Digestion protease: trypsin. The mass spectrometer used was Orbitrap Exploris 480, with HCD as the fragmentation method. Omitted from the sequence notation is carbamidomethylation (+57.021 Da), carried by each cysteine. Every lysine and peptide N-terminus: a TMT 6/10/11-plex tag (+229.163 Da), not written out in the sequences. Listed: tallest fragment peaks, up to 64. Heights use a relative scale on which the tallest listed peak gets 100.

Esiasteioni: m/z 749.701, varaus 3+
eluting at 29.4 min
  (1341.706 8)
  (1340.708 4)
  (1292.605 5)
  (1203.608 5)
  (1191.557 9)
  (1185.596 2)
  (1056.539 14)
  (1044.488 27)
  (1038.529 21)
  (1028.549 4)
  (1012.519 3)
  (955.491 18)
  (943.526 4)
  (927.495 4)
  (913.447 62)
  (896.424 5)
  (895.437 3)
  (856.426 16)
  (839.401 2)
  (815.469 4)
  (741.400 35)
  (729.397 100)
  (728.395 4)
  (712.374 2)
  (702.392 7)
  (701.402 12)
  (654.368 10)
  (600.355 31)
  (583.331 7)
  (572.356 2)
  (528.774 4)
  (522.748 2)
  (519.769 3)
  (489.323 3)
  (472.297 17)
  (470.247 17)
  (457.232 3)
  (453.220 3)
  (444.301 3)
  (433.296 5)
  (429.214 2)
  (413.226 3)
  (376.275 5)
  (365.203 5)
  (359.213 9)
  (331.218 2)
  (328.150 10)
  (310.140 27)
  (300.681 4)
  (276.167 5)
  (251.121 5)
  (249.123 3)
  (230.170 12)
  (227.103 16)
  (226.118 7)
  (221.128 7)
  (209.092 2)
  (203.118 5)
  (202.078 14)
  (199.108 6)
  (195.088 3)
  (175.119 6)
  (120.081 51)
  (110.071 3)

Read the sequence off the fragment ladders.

Neutral mass 2246.081 Da (precursor m/z 749.701, 3+).

y ions read from the C-terminal end; the starting point is water plus a proton (19.018):
y1 175.119: +156.101 = R
y2 276.167: +101.048 = T
y3 413.226: +137.059 = H
y4 470.247: +57.021 = G
y5 583.331: +113.084 = L/I
y6 654.368: +71.037 = A
y7 741.400: +87.032 = S
y8 856.426: +115.026 = tentatively D
y9 913.447: +57.021 = G
y10 1044.488: +131.041 = M
y11 1191.557: +147.069 = F
y12 1292.605: +101.048 = T
Remaining mass between the last y ion and MH+: 954.48 = a stretch that the mass alone does not identify

b ions: N-terminus first, starting mass one proton (1.007):
b1 359.213: +358.206 = E with the terminal +229.16
b2 472.297: +113.084 = L/I
b3 600.355: +128.058 = Q
b4 729.397: +129.042 = E
b6 955.491: +226.094 = maybe E + P; order not shown
b7 1056.539: +101.048 = T
b8 1203.608: +147.069 = F

What the steps support is ELQE[226.094]TFMG[115.026]SALGHTR; they leave the rest open. Leu and Ile weigh the same, so both are written L.

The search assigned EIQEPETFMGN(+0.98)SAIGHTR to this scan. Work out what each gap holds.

PE accounts for the 226.094 gap (calc. 226.095).
N(+0.98) accounts for the 115.026 gap (calc. 115.027).
Peptide mass: 2246.084 Da (calculated).

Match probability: 99%
Peak labels:
175.119	y_1
276.167	y_2
413.226	y_3
470.247	y_4
583.331	y_5
654.368	y_6
741.400	y_7
856.426	y_8
913.447	y_9
457.232	y_9++
1044.488	y_10
522.748	y_10++
1191.557	y_11
1292.605	y_12
359.213	b_1
472.297	b_2
600.355	b_3
729.397	b_4
955.491	b_6
1056.539	b_7
1203.608	b_8
453.220	y_4-NH3
839.401	y_8-NH3
895.437	y_9-H2O
896.424	y_9-NH3
712.374	b_4-NH3
1038.529	b_7-H2O
1185.596	b_8-H2O
331.218	a_1
444.301	a_2
572.356	a_3
701.402	a_4
927.495	a_6
1028.549	a_7
195.088	internal-GH
199.108	internal-EP-CO
209.092	internal-EP-H2O
221.128	internal-TF-CO
227.103	internal-EP
249.123	internal-TF
310.140	internal-PET-H2O
328.150	internal-PET
110.071	Imm-H
120.081	Imm-F
230.170	cleaved tag